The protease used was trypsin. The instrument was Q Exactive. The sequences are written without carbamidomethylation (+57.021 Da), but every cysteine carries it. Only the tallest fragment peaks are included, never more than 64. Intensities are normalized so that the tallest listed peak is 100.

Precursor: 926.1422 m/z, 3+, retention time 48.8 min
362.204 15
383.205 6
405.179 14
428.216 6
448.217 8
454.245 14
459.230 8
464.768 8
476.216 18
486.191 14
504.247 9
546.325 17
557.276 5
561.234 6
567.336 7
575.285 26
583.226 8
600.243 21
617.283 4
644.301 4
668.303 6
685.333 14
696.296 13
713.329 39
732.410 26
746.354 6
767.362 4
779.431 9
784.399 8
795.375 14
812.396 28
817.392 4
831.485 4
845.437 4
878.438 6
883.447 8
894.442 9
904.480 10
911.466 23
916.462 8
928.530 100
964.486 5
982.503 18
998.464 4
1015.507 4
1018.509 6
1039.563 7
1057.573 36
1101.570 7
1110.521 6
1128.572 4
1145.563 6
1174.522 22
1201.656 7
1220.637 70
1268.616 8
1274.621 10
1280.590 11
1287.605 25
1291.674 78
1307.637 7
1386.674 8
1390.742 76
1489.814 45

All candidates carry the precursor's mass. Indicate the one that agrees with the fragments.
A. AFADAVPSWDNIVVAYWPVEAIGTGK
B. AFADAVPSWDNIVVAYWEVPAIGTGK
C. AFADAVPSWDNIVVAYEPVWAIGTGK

Selected: C, AFADAVPSWDNIVVAYEPVWAIGTGK. Matches (b and y ions) = 14 for A, 14 for B and 17 for C.

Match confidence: 99%
Interpreted peaks: 928.530 = y9 | 1291.674 = y12 | 1390.742 = y13 | 1220.637 = y11 | 1489.814 = y14 | 713.329 = int. PSWDNI | 1057.573 = y10 | 732.410 = y7 | 575.285 = b6 | 1287.605 = b12 | 1174.522 = b11 | 600.243 = int. PSWDN | 476.216 = b5 | 546.325 = y6 | 362.204 = y4 | 405.179 = b4 | 454.245 = int. PVWA | 464.768 = y9^2 | 1386.674 = b13 | 1039.563 = y10-18 | 1101.570 = y20^2 | 567.336 = int. PVWAI | 557.276 = b6-18